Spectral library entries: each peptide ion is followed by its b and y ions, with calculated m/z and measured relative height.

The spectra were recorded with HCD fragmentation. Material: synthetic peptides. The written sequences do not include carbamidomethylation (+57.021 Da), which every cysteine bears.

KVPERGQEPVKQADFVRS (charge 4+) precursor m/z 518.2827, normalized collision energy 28
228.171 14 (b_2)
361.219 1 (y_3)
411.709 3 (y_7^2)
462.749 1 (b_8^2)
475.756 4 (y_8^2)
483.272 1 (b_13^3)
508.288 6 (y_4)
511.275 3 (b_9^2)
521.614 1 (b_14^3)
560.809 3 (b_10^2)
573.817 3 (y_10^2)
614.987 100 (y_16^3)
623.315 3 (y_5)
624.857 4 (b_11^2)
648.010 13 (y_17^3)
694.352 4 (y_6)
822.410 3 (y_7)

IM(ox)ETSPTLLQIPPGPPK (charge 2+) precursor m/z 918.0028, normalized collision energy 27
261.127 17 (b_2)
341.218 5 (y_3)
390.169 13 (b_3)
398.240 4 (y_4)
491.217 7 (b_4)
495.293 7 (y_5)
578.249 6 (b_5)
592.345 100 (y_6)
629.382 3 (y_12^2)
672.898 2 (y_13^2)
705.429 9 (y_7)
776.349 3 (b_7)
833.488 9 (y_8)
889.434 3 (b_8)
946.572 13 (y_9)
1002.518 3 (b_9)
1059.656 5 (y_10)
1130.576 6 (b_10)
1160.704 5 (y_11)
1243.660 11 (b_11)
1257.757 55 (y_12)
1344.789 19 (y_13)
1445.836 10 (y_14)
1574.879 12 (y_15)

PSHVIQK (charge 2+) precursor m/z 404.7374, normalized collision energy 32
147.113 64 (y_1)
185.092 23 (b_2)
275.171 31 (y_2)
312.695 53 (y_5^2)
322.151 86 (b_3)
356.211 42 (y_6^2)
388.255 63 (y_3)
421.219 100 (b_4)
487.324 46 (y_4)
534.303 27 (b_5)
624.383 41 (y_5)
711.415 71 (y_6)

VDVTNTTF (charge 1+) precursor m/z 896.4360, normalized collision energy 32
166.086 16 (y_1)
215.103 100 (b_2)
267.134 69 (y_2)
314.171 83 (b_3)
368.182 18 (y_3)
415.219 59 (b_4)
482.225 18 (y_4)
529.262 15 (b_5)
630.309 31 (b_6)

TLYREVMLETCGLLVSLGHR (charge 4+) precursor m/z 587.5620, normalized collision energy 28
175.119 15 (y_1)
215.139 19 (b_2)
261.161 2 (y_7^3)
285.161 6 (y_5^2)
312.178 1 (y_2)
332.177 1 (b_5^2)
334.696 6 (y_6^2)
369.199 20 (y_3)
371.206 2 (y_10^3)
381.711 9 (b_6^2)
391.238 4 (y_7^2)
404.889 2 (y_11^3)
447.231 4 (b_7^2)
476.290 10 (y_9^2)
482.283 12 (y_4)
503.773 2 (b_8^2)
534.303 1 (b_4)
556.306 18 (y_10^2)
562.301 2 (y_15^3)
568.294 5 (b_9^2)
569.315 66 (y_5)
606.830 38 (y_11^2)
618.818 4 (b_10^2)
663.346 14 (b_5)
668.384 43 (y_6)
671.351 28 (y_12^2)
711.703 32 (y_18^3)
727.893 33 (y_13^2)
749.398 4 (y_19^3)
762.414 33 (b_6)
781.468 100 (y_7)
793.413 11 (y_14^2)
893.455 38 (b_7)
951.573 14 (y_9)
1006.539 13 (b_8)
1111.604 2 (y_10)
1135.582 4 (b_9)

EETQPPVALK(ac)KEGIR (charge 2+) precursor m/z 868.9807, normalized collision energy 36
175.119 26 (y_1)
259.092 13 (b_2)
345.224 13 (y_3)
478.798 6 (y_8^2)
528.332 4 (y_9^2)
576.859 25 (y_10^2)
602.362 12 (y_5)
625.385 63 (y_11^2)
772.468 11 (y_6)
885.552 13 (y_7)
956.589 32 (y_8)
1055.657 13 (y_9)
1152.710 66 (y_10)
1249.763 100 (y_11)

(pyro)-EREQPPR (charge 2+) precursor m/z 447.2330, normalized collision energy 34
175.119 39 (y_1)
263.124 6 (b_4^2)
268.140 33 (b_2)
272.172 20 (y_2)
369.224 100 (y_3)
397.183 29 (b_3)
497.283 26 (y_4)
525.242 89 (b_4)
622.294 12 (b_5)
626.326 29 (y_5)
719.347 10 (b_6)

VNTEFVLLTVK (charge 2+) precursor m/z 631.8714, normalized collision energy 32
147.113 17 (y_1)
214.119 65 (b_2)
246.181 13 (y_2)
315.166 16 (b_3)
347.229 39 (y_3)
460.313 32 (y_4)
591.277 2 (b_5)
672.465 46 (y_6)
819.534 100 (y_7)
948.576 44 (y_8)
1049.624 76 (y_9)
1163.667 20 (y_10)

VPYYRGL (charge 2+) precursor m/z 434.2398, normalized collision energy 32
132.102 1 (y_1)
197.128 4 (b_2)
345.224 3 (y_3)
384.706 84 (y_6^2)
508.288 50 (y_4)
671.351 100 (y_5)
768.404 49 (y_6)

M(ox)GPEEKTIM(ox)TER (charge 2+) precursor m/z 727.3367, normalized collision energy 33
175.119 68 (y_1)
205.064 20 (b_2)
302.117 14 (b_3)
405.209 21 (y_3)
431.159 30 (b_4)
512.261 14 (y_8^2)
552.245 33 (y_4)
560.202 14 (b_5)
625.308 100 (y_10^2)
653.819 64 (y_11^2)
665.329 31 (y_5)
688.297 14 (b_6)
766.376 87 (y_6)
894.471 58 (y_7)
902.429 21 (b_8)
1023.514 30 (y_8)
1152.557 15 (y_9)
1249.609 14 (y_10)
1279.554 14 (b_11)
1306.631 12 (y_11)

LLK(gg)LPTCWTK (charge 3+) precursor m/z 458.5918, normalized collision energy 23
147.113 7 (y_1)
227.175 40 (b_2)
235.160 11 (b_3^2)
291.702 13 (b_4^2)
297.639 7 (y_4^2)
396.689 79 (y_6^2)
434.240 21 (y_3)
469.313 34 (b_3)
574.300 78 (y_8^2)
582.397 31 (b_4)
594.270 32 (y_4)
630.842 59 (y_9^2)
695.318 25 (y_5)
792.371 100 (y_6)
905.455 14 (y_7)